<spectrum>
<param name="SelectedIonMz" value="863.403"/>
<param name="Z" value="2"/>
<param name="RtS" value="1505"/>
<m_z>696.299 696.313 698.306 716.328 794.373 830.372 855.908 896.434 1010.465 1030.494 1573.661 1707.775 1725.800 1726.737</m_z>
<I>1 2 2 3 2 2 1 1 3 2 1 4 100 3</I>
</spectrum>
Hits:
  HGGSYTINTVGGC(+57.02)QFK: 60%
Precursor neutral mass: 1724.791 Da
Explained peaks: 696.313 -> y6, 896.434 -> y8, 1010.465 -> y9, 716.328 -> b7, 830.372 -> b8, 1030.494 -> b10, 1725.800 -> precursor

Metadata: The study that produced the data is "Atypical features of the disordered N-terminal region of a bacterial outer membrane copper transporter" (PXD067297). The analysed material came from Caulobacter vibrioides NA1000. Recorded for this sample: strain: NA1000; medium: PYE. Cleavage enzyme: trypsin. What were the spectra measured on? timsTOF Pro.